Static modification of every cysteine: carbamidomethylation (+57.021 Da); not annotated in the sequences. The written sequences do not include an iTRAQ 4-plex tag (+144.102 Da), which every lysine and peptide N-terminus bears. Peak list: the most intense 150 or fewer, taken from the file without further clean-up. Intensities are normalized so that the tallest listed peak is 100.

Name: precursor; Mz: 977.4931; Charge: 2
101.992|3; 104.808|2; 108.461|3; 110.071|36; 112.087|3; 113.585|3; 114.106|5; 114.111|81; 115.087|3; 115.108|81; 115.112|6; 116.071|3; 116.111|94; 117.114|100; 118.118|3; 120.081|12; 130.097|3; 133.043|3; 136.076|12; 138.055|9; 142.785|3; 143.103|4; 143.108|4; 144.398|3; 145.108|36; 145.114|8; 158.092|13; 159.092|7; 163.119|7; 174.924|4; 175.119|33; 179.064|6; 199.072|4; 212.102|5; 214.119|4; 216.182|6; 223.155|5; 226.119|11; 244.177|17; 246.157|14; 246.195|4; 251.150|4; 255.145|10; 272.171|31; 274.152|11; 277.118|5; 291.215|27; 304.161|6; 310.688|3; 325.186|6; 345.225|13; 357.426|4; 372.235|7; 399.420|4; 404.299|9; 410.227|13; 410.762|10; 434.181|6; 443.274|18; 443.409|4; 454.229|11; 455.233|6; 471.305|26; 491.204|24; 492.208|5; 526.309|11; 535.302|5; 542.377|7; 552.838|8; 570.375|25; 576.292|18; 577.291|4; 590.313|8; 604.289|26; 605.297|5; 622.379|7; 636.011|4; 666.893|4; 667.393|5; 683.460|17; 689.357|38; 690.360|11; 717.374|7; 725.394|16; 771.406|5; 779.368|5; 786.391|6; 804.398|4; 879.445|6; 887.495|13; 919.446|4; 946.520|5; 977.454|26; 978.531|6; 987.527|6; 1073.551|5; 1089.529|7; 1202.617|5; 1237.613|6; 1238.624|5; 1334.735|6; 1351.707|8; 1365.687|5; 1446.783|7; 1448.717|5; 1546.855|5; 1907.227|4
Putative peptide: ECGLLSYYVPQVEPR
Probability correct: 99%
Other candidates: none
Mods: only the fixed ones
Formula: C85[13C]3H136N21[15N]O26S
Calculated monoisotopic mass: 1952.9788 Da
Precursor error: -3.7 ppm
Cleavages seen: 10 of 14
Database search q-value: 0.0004
Measured neutral mass: 1952.972 Da
Order taken from the database: Y8-V9, P10-E13
Peak annotations: 112.087 = R-NH3 immonium, 114.106 = tag reporter, 114.111 = tag reporter, 115.108 = tag reporter, 115.112 = tag reporter, 116.111 = tag reporter, 117.114 = tag reporter, 118.118 = tag reporter isotope, 133.043 = C(cam) immonium, 136.076 = Y immonium, 145.108 = tag ion, 158.092 = y1-NH3, 175.119 = y1, 246.157 = a1, 255.145 = y2-NH3, 272.171 = y2, 274.152 = b1, 325.186 = internal-VPQ, 434.181 = b2, 454.229 = internal-PQVE, 455.233 = internal-PQVE isotope, 491.204 = b3, 492.208 = b3 isotope, 576.292 = a4, 577.291 = a4 isotope, 604.289 = b4, 605.297 = b4 isotope, 717.374 = b5, 725.394 = y6, 786.391 = b6-H2O, 804.398 = b6, 987.527 = y8, 1237.613 = y10, 1238.624 = y10 isotope

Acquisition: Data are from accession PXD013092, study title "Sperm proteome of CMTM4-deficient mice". The origin of the sample is Mus musculus. Conditions of this sample: material: sperm; itraq mix: Cmtm4 knockout and wild type. enzyme=trypsin. The instrument used was Q Exactive.